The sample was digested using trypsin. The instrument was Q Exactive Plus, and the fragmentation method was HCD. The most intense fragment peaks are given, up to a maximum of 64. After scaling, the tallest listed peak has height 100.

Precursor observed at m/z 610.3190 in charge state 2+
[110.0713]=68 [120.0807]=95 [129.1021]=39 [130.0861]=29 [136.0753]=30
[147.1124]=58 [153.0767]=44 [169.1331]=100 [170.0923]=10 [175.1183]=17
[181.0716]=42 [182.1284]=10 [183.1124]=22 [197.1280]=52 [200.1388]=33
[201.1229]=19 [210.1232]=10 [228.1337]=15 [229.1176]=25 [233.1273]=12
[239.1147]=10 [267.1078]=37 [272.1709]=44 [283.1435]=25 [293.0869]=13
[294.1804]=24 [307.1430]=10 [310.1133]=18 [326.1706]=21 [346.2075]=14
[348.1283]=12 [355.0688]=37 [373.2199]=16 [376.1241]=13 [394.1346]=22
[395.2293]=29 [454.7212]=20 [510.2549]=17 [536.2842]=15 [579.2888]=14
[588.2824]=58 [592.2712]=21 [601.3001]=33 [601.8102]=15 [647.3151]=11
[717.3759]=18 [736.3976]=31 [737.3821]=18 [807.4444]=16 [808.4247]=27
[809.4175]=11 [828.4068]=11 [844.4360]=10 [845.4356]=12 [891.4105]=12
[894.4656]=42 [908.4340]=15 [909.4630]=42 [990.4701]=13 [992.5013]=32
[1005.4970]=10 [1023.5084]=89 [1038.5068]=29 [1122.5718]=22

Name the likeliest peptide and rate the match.
QVFQEEIAQK
Probability: 90%
Alternatives: n/a

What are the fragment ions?
y1 at 147.1124, y3 at 346.2075, y6 at 717.3759, y7 at 845.4356, y8 at 992.5013, b2 at 228.1337, y1-H2O at 129.1021, y1-NH3 at 130.0861, y7-NH3 at 828.4068, b2-H2O at 210.1232, a2 at 200.1388, parent-NH3^2 at 601.8102, immonium F at 120.0807
Another precursor seems to contribute: PVESASLYPTR, 2+, precursor 610.32. Ions: y1 at 175.1183, b2 at 197.1280, b3 at 326.1706, y3 at 373.2199, y4 at 536.2842, y6 at 736.3976, y8 at 894.4656, y9 at 1023.5084, y10 at 1122.5718